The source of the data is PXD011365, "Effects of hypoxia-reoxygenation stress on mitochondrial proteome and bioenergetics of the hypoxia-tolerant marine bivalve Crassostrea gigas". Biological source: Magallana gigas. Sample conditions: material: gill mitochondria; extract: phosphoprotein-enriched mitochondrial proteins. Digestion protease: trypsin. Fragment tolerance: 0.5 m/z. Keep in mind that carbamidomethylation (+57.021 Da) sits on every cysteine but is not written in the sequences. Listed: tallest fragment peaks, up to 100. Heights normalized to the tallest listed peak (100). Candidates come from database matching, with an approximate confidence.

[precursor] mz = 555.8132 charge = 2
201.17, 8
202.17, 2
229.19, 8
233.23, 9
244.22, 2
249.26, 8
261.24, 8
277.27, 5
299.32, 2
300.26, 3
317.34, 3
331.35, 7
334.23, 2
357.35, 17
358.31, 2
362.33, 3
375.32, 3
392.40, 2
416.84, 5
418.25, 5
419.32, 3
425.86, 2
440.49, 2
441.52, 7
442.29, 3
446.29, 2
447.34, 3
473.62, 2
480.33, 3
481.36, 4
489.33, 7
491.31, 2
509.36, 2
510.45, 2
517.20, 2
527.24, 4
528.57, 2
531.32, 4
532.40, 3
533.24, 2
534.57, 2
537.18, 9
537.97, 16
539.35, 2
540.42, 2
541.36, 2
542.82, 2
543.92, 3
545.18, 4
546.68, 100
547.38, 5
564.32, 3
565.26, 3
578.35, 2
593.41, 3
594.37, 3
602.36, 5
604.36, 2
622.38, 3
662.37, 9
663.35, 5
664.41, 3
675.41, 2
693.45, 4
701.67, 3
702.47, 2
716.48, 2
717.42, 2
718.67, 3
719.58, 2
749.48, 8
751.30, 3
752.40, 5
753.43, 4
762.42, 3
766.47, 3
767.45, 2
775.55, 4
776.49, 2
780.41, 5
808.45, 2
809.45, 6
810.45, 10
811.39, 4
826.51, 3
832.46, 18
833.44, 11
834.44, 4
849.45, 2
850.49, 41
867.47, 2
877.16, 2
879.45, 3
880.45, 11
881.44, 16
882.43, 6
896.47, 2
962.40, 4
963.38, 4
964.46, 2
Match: FLTFLASSPK, probability 99%
Molecular formula: C54H83N11O14
Calculated mass: 1109.6121 Da
Mass error: -0.2 ppm
Matched intensity: 45%
Bond coverage: 7 of 9
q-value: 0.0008
Measured neutral mass: 1109.612 Da
Assigned peaks:
a2: 233.23
b2: 261.24
y3: 331.35
a3: 334.23
b3: 362.33
y4: 418.25
a4: 481.36
y5: 489.33
b4-H2O: 491.31
precursor-H2O^2: 546.68
y6: 602.36
b5-H2O: 604.36
b5: 622.38
b6: 693.45
y7: 749.48
b7-H2O: 762.42
b7: 780.41
y8-H2O: 832.46
y8-H2O+i: 833.44
y8: 850.49
b8: 867.47